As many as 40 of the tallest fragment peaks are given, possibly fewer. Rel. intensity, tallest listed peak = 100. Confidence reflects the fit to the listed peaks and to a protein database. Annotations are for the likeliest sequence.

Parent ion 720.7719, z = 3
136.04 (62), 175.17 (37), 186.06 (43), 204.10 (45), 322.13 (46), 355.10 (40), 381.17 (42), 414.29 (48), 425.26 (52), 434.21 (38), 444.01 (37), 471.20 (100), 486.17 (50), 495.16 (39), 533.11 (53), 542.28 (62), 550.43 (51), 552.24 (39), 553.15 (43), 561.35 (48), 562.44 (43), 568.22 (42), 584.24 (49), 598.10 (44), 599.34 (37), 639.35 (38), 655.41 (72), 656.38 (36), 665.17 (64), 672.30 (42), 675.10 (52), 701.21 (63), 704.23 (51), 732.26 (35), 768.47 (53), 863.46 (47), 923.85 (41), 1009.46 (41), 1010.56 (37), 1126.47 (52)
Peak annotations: 204.10 is y2 +GK; 414.29 is y4 +PI; 471.20 is y5 +G; 542.28 is y6 +A; 655.41 is y7 +I; 768.47 is y8 +L; 639.35 is b6; 186.06 is y2-H2O; 656.38 is y7 M+1
Proposed peptides:
1) VEISPITANLLGLALIAGPIGK, probability 0.90
Modified residues: none | Monoisotopic mass: 2159.2929 Da | Error: +0.4 ppm | Explained intensity: 26% | Bond coverage: 7 of 21 | Protein's organism: Trichodesmium erythraeum | Neutral mass: 2159.294 Da | Residues the ladder does not order: V1-I6, T7-A14, P19-I20, G21-K22

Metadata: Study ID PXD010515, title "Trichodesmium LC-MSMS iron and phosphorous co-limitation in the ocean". Organism of origin: Trichodesmium erythraeum IMS101. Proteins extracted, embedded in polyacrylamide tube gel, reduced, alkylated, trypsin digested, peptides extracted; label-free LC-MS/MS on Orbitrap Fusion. Sample details: strain: IMS101. Protease for the digest: trypsin. Instrument: Orbitrap Fusion. Expect fragment mass errors of up to 0.5 m/z.